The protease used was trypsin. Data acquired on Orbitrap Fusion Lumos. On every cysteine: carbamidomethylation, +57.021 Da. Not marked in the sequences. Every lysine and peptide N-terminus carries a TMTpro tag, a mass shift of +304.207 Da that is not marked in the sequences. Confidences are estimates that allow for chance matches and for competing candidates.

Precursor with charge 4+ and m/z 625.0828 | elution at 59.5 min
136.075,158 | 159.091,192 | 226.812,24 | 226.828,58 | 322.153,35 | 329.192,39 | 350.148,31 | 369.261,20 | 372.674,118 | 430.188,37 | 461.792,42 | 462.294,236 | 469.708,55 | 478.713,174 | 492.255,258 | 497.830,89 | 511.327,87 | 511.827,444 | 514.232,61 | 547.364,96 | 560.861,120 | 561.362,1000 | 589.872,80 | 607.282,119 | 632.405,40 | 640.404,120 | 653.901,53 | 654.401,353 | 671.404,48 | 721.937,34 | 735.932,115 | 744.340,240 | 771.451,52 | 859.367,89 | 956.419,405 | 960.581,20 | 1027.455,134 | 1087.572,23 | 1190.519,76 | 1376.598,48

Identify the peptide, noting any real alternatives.
1) KGEVVWYAPDHDYGPR (99%)

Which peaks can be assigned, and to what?
329.192 = y3 | 492.255 = y4 | 607.282 = y5 | 744.340 = y6 | 372.674 = y6(2+) | 859.367 = y7 | 430.188 = y7(2+) | 956.419 = y8 | 478.713 = y8(2+) | 1027.455 = y9 | 514.232 = y9(2+) | 1190.519 = y10 | 1376.598 = y11 | 369.261 = b1(2+) | 462.294 = b3(2+) | 511.827 = b4(2+) | 561.362 = b5(2+) | 654.401 = b6(2+) | 735.932 = b7(2+) | 771.451 = b8(2+) | 469.708 = y8-H2O(2+) | 322.153 = internal-WY-CO | 350.148 = internal-WY | 136.075 = immonium Y | 159.091 = immonium W